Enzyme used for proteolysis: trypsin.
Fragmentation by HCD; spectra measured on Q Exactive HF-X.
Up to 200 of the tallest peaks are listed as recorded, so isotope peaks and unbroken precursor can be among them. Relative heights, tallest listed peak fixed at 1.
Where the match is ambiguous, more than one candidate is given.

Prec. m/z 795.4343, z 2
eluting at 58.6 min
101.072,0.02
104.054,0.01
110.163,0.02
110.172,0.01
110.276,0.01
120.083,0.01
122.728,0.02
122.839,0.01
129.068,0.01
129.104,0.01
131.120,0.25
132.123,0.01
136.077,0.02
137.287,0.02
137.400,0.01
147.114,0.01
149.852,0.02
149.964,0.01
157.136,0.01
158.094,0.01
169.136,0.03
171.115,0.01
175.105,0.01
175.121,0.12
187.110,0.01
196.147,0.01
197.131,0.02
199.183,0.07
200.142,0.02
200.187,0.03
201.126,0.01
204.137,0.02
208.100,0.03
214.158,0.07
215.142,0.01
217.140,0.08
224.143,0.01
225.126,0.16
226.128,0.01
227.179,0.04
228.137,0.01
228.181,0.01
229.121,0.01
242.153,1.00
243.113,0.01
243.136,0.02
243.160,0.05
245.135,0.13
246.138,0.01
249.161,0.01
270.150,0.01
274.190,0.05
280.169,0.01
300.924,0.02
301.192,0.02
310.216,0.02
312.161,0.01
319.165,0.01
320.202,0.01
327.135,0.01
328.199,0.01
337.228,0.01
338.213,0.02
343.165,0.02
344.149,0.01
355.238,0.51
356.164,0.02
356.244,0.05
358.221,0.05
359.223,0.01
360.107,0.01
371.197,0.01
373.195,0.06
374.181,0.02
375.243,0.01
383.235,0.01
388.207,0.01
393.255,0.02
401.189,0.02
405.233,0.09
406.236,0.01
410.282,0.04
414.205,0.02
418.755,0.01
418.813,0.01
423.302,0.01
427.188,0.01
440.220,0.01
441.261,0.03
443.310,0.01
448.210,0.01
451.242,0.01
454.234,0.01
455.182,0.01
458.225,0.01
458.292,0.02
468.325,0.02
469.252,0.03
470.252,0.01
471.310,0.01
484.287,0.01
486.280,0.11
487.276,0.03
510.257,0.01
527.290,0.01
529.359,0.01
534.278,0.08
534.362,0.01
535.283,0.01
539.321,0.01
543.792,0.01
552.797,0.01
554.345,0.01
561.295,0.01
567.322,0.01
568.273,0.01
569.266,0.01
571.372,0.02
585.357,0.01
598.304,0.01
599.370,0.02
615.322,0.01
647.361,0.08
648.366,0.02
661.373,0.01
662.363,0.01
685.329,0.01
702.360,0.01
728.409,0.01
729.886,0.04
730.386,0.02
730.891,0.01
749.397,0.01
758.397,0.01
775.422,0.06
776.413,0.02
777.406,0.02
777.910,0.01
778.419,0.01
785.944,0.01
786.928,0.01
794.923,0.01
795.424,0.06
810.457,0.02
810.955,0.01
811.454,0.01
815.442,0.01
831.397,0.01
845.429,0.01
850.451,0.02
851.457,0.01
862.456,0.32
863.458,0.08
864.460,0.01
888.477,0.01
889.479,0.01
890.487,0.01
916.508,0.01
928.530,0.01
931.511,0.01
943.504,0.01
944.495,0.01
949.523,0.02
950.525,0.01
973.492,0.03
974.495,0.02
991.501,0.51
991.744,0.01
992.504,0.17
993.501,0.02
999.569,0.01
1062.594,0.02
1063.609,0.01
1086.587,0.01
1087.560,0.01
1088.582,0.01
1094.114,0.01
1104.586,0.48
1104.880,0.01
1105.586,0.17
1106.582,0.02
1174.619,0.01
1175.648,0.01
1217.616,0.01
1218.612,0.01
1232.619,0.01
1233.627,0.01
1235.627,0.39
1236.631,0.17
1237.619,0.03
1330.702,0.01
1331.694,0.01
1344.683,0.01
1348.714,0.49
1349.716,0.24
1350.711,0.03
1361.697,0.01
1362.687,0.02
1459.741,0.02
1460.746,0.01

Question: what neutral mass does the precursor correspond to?
1588.854 Da, the result of (m/z minus 1.00728) times 2.

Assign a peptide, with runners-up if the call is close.
LQLMIESQLEMVR (0.99)

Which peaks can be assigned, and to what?
101.072 immonium Q
104.054 immonium M
158.094 y1-17
175.121 y1
214.158 a2
215.142 IE-28 internal
217.140 LM-28 internal
224.143 b2-18
225.126 b2-17
226.128 b2-17 isotope
242.153 b2
243.136 IE internal
245.135 LM internal
246.138 LM internal isotope
274.190 y2
337.228 b3-18
338.213 b3-17
355.238 b3
356.244 b3 isotope
358.221 LMI internal
359.223 LMI internal isotope
371.197 QLE internal
373.195 QLM internal
374.181 MIE internal
388.207 y3-17
405.233 y3
406.236 y3 isotope
469.252 b4-17
470.252 b4-17 isotope
486.280 b4
534.278 y4
535.283 y4 isotope
543.792 y9-18^2
552.797 y9^2
571.372 a5
599.370 b5
647.361 y5
648.366 y5 isotope
728.409 b6
729.886 y12-18^2
730.386 y12-18^2 isotope
730.891 y12-18^2 2nd isotope
758.397 y6-17
775.422 y6
815.442 b7
845.429 y7-17
862.456 y7
863.458 y7 isotope
864.460 y7 2nd isotope
943.504 b8
973.492 y8-18
974.495 y8-18 isotope
991.501 y8
992.504 y8 isotope
993.501 y8 2nd isotope
1087.560 y9-17
1104.586 y9
1105.586 y9 isotope
1106.582 y9 2nd isotope
1217.616 y10-18
1218.612 y10-18 isotope
1235.627 y10
1236.631 y10 isotope
1330.702 y11-18
1348.714 y11
1349.716 y11 isotope
1350.711 y11 2nd isotope
1459.741 y12-17
1460.746 y12-17 isotope

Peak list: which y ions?
y1, y2, y3, y4, y5, y6, y7, y8, y9, y10 and y11.